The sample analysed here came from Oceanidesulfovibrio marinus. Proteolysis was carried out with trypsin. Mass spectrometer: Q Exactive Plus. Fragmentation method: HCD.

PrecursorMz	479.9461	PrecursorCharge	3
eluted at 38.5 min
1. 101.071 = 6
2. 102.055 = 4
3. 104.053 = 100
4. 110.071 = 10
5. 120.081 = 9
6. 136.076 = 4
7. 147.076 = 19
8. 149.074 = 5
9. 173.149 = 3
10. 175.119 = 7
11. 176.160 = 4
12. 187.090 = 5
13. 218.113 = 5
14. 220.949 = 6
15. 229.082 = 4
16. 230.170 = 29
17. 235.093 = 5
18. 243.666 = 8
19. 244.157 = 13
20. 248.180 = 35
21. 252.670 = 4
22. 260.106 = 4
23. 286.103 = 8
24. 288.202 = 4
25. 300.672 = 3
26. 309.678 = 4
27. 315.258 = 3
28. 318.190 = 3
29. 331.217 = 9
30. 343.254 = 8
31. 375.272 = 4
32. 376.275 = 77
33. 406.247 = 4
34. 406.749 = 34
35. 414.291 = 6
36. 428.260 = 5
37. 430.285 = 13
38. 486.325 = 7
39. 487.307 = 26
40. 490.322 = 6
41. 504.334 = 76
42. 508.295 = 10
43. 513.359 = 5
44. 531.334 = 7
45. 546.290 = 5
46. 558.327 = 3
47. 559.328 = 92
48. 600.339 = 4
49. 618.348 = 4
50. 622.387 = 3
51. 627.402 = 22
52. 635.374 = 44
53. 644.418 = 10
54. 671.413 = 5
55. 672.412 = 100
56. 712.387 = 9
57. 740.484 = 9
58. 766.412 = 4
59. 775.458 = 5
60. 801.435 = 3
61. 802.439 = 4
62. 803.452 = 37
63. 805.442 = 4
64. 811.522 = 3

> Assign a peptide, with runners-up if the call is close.
[+229.1629]-TVELMMQK[+229.1629] (99%)

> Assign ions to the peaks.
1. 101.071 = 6 immonium Q
2. 102.055 = 4 immonium E
3. 104.053 = 100 immonium M
4. 110.071 = 10 none
5. 120.081 = 9 none
6. 136.076 = 4 none
7. 147.076 = 19 none
8. 149.074 = 5 none
9. 173.149 = 3 none
10. 175.119 = 7 none
11. 176.160 = 4 none
12. 187.090 = 5 none
13. 218.113 = 5 none
14. 220.949 = 6 none
15. 229.082 = 4 none
16. 230.170 = 29 intact tag
17. 235.093 = 5 none
18. 243.666 = 8 none
19. 244.157 = 13 y2-NH3++
20. 248.180 = 35 none
21. 252.670 = 4 y2++
22. 260.106 = 4 int(MQ)
23. 286.103 = 8 none
24. 288.202 = 4 none
25. 300.672 = 3 none
26. 309.678 = 4 y3-NH3++
27. 315.258 = 3 none
28. 318.190 = 3 y3++
29. 331.217 = 9 b1+
30. 343.254 = 8 none
31. 375.272 = 4 none
32. 376.275 = 77 y1+
33. 406.247 = 4 none
34. 406.749 = 34 none
35. 414.291 = 6 none
36. 428.260 = 5 none
37. 430.285 = 13 b2+
38. 486.325 = 7 y2-H2O+
39. 487.307 = 26 y2-NH3+
40. 490.322 = 6 none
41. 504.334 = 76 y2+
42. 508.295 = 10 none
43. 513.359 = 5 none
44. 531.334 = 7 a3+
45. 546.290 = 5 none
46. 558.327 = 3 none
47. 559.328 = 92 b3+
48. 600.339 = 4 none
49. 618.348 = 4 y3-NH3+
50. 622.387 = 3 none
51. 627.402 = 22 none
52. 635.374 = 44 y3+
53. 644.418 = 10 a4+
54. 671.413 = 5 none
55. 672.412 = 100 b4+
56. 712.387 = 9 none
57. 740.484 = 9 none
58. 766.412 = 4 y4+
59. 775.458 = 5 a5+
60. 801.435 = 3 none
61. 802.439 = 4 none
62. 803.452 = 37 b5+
63. 805.442 = 4 none
64. 811.522 = 3 none

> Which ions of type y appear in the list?
y1, y2, y3 and y4.